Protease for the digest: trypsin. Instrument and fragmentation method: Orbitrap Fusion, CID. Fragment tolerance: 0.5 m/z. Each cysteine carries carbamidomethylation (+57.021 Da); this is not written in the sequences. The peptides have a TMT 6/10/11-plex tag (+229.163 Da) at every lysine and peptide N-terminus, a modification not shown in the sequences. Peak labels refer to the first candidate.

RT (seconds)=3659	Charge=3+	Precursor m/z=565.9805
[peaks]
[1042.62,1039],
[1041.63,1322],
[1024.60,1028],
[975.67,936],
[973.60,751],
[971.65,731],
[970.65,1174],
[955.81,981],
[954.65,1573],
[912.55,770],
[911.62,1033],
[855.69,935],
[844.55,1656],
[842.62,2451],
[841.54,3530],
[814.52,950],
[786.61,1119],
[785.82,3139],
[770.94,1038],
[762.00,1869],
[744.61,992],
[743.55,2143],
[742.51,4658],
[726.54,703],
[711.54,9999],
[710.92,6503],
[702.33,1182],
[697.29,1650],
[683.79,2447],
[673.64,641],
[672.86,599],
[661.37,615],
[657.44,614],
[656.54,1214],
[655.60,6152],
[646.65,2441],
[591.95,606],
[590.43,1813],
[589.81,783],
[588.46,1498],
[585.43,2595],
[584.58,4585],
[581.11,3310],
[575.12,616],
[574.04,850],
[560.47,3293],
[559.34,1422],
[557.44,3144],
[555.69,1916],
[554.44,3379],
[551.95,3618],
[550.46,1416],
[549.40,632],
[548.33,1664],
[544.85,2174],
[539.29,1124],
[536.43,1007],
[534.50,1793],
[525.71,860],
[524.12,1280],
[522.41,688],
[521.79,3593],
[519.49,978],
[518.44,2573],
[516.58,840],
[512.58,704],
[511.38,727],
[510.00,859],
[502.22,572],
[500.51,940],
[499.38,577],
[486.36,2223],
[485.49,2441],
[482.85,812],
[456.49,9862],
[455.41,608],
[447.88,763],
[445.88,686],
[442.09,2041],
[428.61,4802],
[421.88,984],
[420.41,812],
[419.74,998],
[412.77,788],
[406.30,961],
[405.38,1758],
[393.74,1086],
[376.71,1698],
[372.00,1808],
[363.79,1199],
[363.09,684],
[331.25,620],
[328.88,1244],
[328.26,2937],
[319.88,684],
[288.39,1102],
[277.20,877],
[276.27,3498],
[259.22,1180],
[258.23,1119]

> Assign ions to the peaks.
276.27 -> y2 +TR; 405.38 -> y3 +E; 518.44 -> y4 +I; 742.51 -> y6 +SH; 855.69 -> y7 +L; 428.61 -> y7^2; 970.65 -> y8 +D; 683.79 -> y13^2; 331.25 -> b1 +T; 485.49 -> b3 +PG; 584.58 -> b4 +V; 726.54 -> b6 +AA; 841.54 -> b7 +D; 954.65 -> b8 +L; 646.65 -> b11^2 +SHI; 710.92 -> b12^2 +E; 500.51 -> y4-H2O; 581.11 -> b10-H2O^2; 372.00 -> y6^2 or y10^3; 655.60 -> y5 or b5; 1041.63 -> y9 or b9; 560.47 -> precursor-H2O^3; 519.49 -> y4+i; 743.55 -> y6+i; 842.62 -> b7+i; 955.81 -> b8+i; 971.65 -> y8+i

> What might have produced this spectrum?
TPGVAADLSHIETR (99%)

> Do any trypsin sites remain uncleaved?
It has none.

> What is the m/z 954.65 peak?
m/z 954.65: b8, the first 8 residues (TPGVAADL), charge 1+.

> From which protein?
Malate dehydrogenase, mitochondrial (Mdh2, P08249), residues 61 to 74.